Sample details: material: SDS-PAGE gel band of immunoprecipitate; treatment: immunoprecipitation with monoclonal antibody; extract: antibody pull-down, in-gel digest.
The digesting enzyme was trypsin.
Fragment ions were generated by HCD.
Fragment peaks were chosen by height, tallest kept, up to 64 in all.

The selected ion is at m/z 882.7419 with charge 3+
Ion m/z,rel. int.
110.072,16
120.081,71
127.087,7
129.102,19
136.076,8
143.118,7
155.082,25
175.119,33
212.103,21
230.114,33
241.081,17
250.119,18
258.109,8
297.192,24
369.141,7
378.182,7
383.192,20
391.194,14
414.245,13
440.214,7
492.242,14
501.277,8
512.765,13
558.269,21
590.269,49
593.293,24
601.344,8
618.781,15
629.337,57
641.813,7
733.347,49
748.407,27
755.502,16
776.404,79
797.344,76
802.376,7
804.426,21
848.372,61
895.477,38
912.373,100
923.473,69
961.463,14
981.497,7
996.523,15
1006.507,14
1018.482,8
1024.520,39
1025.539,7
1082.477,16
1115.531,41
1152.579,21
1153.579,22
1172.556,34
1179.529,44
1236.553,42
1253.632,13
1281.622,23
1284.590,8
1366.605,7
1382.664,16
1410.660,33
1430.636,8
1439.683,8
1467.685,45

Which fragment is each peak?
175.119 y1, 391.194 y3, 492.242 y4, 593.293 y5, 797.344 y7, 912.373 y8, 1082.477 y10, 1179.529 y11, 590.269 y11²⁺, 1236.553 y12, 618.781 y12²⁺, 414.245 b4, 501.277 b5, 629.337 b6, 776.404 b7, 923.473 b8, 1024.520 b9, 512.765 b9²⁺, 1152.579 b10, 1281.622 b11, 1410.660 b12, 1467.685 b13, 733.347 y7-CH4SO, 848.372 y8-CH4SO, 961.463 y9-CH4SO, 1018.482 y10-CH4SO, 1115.531 y11-CH4SO, 558.269 y11-CH4SO²⁺, 1172.556 y12-CH4SO, 1430.636 y14-CH4SO, 1006.507 b9-H2O, 802.376 b15-H2O²⁺, 601.344 a6, 748.407 a7, 895.477 a8, 996.523 a9, 1253.632 a11, 1382.664 a12, 1439.683 a13, 127.087 int. GP-CO, 155.082 int. GP, 212.103 int. GPG, 230.114 int. TQ, 258.109 int. QE, 383.192 int. PGID, 440.214 int. PGIDG, 120.081 imm F, 1153.579 b10 isotope

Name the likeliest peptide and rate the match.
RSVASQFFTQEEGPGIDGM[+15.9949]TTSER, 99%

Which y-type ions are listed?
y1, y3, y4, y5, y7, y8, y10, y11 and y12.

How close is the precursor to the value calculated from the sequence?
The calculated m/z comes out at 882.7415, for an error of +0.4 ppm.